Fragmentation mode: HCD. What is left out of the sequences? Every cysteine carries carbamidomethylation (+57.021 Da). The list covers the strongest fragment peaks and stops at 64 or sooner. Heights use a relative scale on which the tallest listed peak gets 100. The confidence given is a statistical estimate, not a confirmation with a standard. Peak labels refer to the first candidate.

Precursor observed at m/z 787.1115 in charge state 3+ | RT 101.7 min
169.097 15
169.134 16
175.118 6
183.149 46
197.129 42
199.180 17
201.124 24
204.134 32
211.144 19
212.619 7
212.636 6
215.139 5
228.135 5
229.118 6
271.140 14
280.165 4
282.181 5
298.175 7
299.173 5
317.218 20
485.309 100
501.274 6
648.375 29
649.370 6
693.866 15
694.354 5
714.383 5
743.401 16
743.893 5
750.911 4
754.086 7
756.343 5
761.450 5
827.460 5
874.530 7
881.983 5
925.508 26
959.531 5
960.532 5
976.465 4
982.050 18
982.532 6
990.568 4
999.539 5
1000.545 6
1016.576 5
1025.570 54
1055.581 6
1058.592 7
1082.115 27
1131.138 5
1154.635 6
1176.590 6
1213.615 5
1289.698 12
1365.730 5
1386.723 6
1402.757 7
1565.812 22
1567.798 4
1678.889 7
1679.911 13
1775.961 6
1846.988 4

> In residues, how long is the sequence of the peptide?
21 amino acid residues.

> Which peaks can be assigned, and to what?
y_2 +KG = 204.134; y_3 +I = 317.218; y_5 +PA = 485.309; y_6 +Y = 648.375; y_7 +L = 761.450; y_15^2 = 881.983; y_16^2 +S = 925.508; y_17^2 +L = 982.050; y_18^2 +S = 1025.570; y_19^2 +I = 1082.115; b_2 +VP = 197.129; b_13^2 = 743.401; a_2 = 169.134; int PA = 169.097; int PI-CO = 183.149; int IS = 201.124; int PI = 211.144; int ID = 229.118; int PIS-H2O = 280.165; int PAI = 282.181; int PIS = 298.175

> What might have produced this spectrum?
VPISLSIDRLEFDLLYPAIKG 99%

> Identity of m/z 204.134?
The signal at m/z 204.134 is annotated y_2: the last 2 residues (KG), charge 1+.

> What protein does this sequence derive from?
BPI fold-containing family B member 1 (BPIFB1, Q8TDL5), residues 221 to 241.

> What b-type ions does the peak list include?
b2 and b13.